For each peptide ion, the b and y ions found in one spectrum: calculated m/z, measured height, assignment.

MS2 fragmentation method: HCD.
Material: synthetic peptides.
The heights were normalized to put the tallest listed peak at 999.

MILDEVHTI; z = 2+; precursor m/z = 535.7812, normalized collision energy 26
132.102 : 30 <y1>
233.150 : 20 <y2>
245.132 : 420 <b2>
358.216 : 30 <b3>
370.208 : 110 <y3>
413.719 : 30 <y7++>
469.277 : 50 <y4>
470.261 : 30 <y8++>
473.243 : 10 <b4>
598.320 : 60 <y5>
713.346 : 260 <y6>
826.430 : 999 <y7>
939.515 : 130 <y8>

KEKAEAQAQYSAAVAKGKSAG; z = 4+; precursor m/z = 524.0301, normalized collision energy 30
147.076 : 97 <y2>
234.108 : 64 <y3>
258.145 : 32 <b2>
274.164 : 32 <y6++>
309.682 : 129 <y7++>
329.182 : 193 <b6++>
359.216 : 129 <y8++>
362.203 : 64 <y4>
393.211 : 97 <b7++>
394.735 : 129 <y9++>
412.207 : 32 <b11+++>
413.223 : 64 <y13+++>
419.225 : 290 <y5>
428.730 : 226 <b8++>
430.253 : 161 <y10++>
473.769 : 483 <y11++>
492.759 : 226 <b9++>
516.267 : 161 <b15+++>
547.320 : 290 <y6>
555.301 : 999 <y12++>
574.291 : 64 <b10++>
586.320 : 97 <b5>
617.807 : 64 <b11++>
618.357 : 516 <y7>
619.330 : 451 <y13++>
649.681 : 64 <b19+++>
653.325 : 129 <b12++>
654.849 : 709 <y14++>
655.673 : 97 <y20+++>
657.357 : 193 <b6>
688.844 : 161 <b13++>
717.425 : 226 <y8>
718.878 : 64 <y15++>
738.378 : 64 <b14++>
785.415 : 129 <b7>
788.462 : 193 <y9>
856.452 : 129 <b8>
859.500 : 97 <y10>
946.532 : 129 <y11>
1109.595 : 64 <y12>

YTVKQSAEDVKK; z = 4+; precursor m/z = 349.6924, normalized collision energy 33
147.113 : 999 <y1>
187.642 : 464 <y3++>
265.118 : 71 <b2>
275.208 : 785 <y2>
374.276 : 285 <y3>
489.303 : 321 <y4>
492.282 : 250 <b4>
516.788 : 71 <y9++>
618.346 : 250 <y5>
689.383 : 178 <y6>
776.415 : 178 <y7>
904.473 : 107 <y8>

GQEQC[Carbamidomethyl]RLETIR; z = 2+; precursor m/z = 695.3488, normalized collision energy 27
175.119 : 999 <y1>
186.087 : 310 <b2>
288.203 : 100 <y2>
315.130 : 130 <b3>
389.251 : 669 <y3>
474.258 : 60 <y7++>
518.293 : 110 <y4>
538.287 : 789 <y8++>
551.751 : 110 <b9++>
602.809 : 100 <y9++>
608.293 : 60 <b10++>
631.377 : 240 <y5>
666.838 : 80 <y10++>
759.320 : 100 <b6>
872.404 : 60 <b7>
1001.447 : 579 <b8>
1102.495 : 150 <b9>
1215.579 : 470 <b10>

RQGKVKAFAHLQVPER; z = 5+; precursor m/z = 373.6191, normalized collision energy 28
175.119 : 220 <y1>
201.111 : 170 <y3++>
285.180 : 20 <b5++>
304.162 : 140 <y2>
349.227 : 50 <b6++>
375.221 : 480 <b10+++>
384.746 : 20 <b7++>
401.214 : 999 <y3>
412.916 : 220 <b11+++>
455.602 : 430 <b12+++>
465.602 : 30 <y12+++>
470.283 : 30 <b4>
488.625 : 20 <b13+++>
493.798 : 50 <b9++>
500.283 : 70 <y4>
562.328 : 400 <b10++>
569.352 : 30 <b5>
618.870 : 190 <b11++>
628.341 : 20 <y5>
682.899 : 10 <b12++>

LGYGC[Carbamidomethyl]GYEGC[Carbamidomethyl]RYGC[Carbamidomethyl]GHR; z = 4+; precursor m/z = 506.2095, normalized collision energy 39
171.113 : 150 <b2>
175.119 : 679 <y1>
265.119 : 40 <y4++>
312.178 : 70 <y2>
369.199 : 130 <y3>
391.198 : 40 <b4>
453.212 : 100 <y7++>
529.230 : 70 <y4>
533.227 : 90 <y8++>
561.738 : 999 <y9++>
586.251 : 190 <y5>
608.250 : 70 <b6>
626.259 : 769 <y10++>
707.791 : 220 <y11++>
736.301 : 669 <y12++>
749.315 : 210 <y6>
816.317 : 120 <y13++>
844.827 : 500 <y14++>

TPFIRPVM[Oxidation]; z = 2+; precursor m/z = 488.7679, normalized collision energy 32
166.053 : 200 <y1>
199.108 : 210 <b2>
265.122 : 20 <y2>
346.176 : 90 <b3>
362.174 : 110 <y3>
389.718 : 30 <y6++>
406.245 : 260 <b7++>
438.244 : 999 <y7++>
459.260 : 10 <b4>
518.276 : 350 <y4>
615.361 : 40 <b5>
631.360 : 709 <y5>
778.428 : 959 <y6>
811.482 : 110 <b7>
875.481 : 140 <y7>

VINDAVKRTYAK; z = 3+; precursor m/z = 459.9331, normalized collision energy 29
147.113 : 30 <y1>
213.160 : 80 <b2>
218.150 : 20 <y2>
433.266 : 10 <y7++>
468.785 : 100 <y8++>
526.298 : 80 <y9++>
583.320 : 999 <y10++>
638.362 : 20 <y5>
639.862 : 430 <y11++>
766.457 : 40 <y6>
865.525 : 20 <y7>
936.562 : 20 <y8>

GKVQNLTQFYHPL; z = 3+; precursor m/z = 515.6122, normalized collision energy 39
132.102 : 110 <y1>
186.124 : 430 <b2>
229.155 : 999 <y2>
264.150 : 40 <b5++>
285.192 : 170 <b3>
366.214 : 360 <y3>
371.216 : 50 <b7++>
413.251 : 160 <b4>
527.294 : 420 <b5>
529.277 : 120 <y4>
640.378 : 130 <b6>
676.345 : 200 <y5>
741.425 : 30 <b7>
804.404 : 70 <y6>
905.452 : 40 <y7>

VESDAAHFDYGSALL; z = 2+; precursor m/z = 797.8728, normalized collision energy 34
132.102 : 250 <y1>
229.118 : 929 <b2>
245.186 : 999 <y2>
316.150 : 70 <b3>
316.223 : 20 <y3>
431.177 : 50 <b4>
486.707 : 50 <b9++>
502.214 : 50 <b5>
568.238 : 30 <b10++>
573.251 : 110 <b6>
596.749 : 60 <b11++>
640.265 : 50 <b12++>
710.310 : 579 <b7>
732.326 : 40 <b14++>
857.379 : 370 <b8>
972.406 : 609 <b9>
1022.494 : 20 <y9>
1135.469 : 300 <b10>
1192.491 : 340 <b11>
1279.523 : 380 <b12>
1350.560 : 490 <b13>
1366.627 : 30 <y13>